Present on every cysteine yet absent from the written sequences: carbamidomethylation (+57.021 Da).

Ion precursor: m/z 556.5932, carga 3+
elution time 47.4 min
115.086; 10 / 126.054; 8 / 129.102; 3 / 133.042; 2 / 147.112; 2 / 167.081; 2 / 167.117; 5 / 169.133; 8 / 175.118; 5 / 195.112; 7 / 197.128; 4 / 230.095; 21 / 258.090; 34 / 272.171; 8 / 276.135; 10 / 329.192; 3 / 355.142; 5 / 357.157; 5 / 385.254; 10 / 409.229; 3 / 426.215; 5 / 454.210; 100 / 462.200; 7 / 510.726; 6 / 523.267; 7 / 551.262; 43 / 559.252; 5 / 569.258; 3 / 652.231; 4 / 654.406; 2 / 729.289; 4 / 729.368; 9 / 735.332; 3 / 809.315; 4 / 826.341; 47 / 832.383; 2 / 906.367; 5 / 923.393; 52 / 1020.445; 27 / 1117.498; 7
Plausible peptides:
1. PCPVPPPPPCCHPR, almost certain
Precursor error: +2.8 ppm | Cleavages seen: 12 of 13 | Observed mass: 1666.758 Da | Residues whose order the peaks leave open: P1-C2
Fragment assignments:
- 133.042: imm(C(cam))
- 167.117: PP-CO internal
- 169.133: PV-CO internal
- 175.118: y1
- 195.112: PP internal
- 197.128: PV internal
- 230.095: a2
- 258.090: b2
- 272.171: y2
- 355.142: b3
- 357.157: CPV internal
- 409.229: y3
- 426.215: a4
- 454.210: b4
- 462.200: y7 2+
- 510.726: y8 2+
- 523.267: a5
- 551.262: b5
- 559.252: y9 2+
- 569.258: y4
- 652.231: PPCCH internal
- 729.289: y5
- 809.315: y6-NH3
- 826.341: y6
- 906.367: y7-NH3
- 923.393: y7
- 1020.445: y8
- 1117.498: y9

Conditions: Sample origin: Homo sapiens. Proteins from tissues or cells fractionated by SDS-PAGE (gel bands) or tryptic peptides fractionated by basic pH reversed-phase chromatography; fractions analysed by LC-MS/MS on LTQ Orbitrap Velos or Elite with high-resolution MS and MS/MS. Experimental condition: clinical group: histologically normal; time: adult; material: rectum; extract: basic reversed-phase peptide fractionation; method: basic reversed-phase fractionation, LTQ Orbitrap Elite; fraction: 06. These are HCD spectra.